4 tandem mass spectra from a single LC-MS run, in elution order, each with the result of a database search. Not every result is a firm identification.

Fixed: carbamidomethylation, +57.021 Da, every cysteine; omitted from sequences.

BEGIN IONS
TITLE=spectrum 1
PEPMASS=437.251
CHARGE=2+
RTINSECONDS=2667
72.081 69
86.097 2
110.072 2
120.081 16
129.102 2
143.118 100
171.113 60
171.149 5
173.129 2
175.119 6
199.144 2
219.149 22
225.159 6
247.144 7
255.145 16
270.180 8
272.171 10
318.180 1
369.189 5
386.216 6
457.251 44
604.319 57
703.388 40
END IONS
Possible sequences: unassigned
Observed mass: 872.487 Da

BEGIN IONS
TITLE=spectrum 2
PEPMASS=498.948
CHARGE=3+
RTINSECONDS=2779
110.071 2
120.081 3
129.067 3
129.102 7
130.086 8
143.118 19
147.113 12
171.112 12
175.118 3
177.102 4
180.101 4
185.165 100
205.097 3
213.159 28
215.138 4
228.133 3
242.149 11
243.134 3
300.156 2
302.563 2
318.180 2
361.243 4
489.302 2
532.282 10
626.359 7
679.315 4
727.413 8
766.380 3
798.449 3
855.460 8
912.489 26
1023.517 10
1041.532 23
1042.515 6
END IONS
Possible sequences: no confident match
Observed mass: 1493.822 Da

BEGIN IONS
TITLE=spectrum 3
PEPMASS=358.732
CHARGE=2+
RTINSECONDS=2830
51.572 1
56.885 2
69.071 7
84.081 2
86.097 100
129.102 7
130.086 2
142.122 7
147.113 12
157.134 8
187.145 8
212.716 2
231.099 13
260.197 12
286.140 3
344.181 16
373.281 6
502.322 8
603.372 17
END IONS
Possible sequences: unidentified
Observed mass: 715.449 Da

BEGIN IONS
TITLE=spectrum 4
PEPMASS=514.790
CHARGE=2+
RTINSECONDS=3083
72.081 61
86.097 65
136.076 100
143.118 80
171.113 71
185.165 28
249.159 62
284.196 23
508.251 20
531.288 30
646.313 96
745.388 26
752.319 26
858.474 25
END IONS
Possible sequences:
1. AVLGTDTVPR	50%
Observed mass: 1027.565 Da
Interpreted peaks: 143.118 a2 | 171.113 b2 | 86.097 immonium L/I | 72.081 immonium V | 745.388 y7 | 858.474 y8 | 284.196 b3

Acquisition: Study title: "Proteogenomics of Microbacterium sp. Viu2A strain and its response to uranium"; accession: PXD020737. The sample was sourced from Microbacterium sp. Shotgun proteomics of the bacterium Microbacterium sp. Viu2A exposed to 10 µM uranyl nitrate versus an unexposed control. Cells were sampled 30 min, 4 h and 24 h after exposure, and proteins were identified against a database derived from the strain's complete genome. Conditions of this sample: strain: Viu2A. Cleaved with trypsin. Data were collected on Q Exactive HF.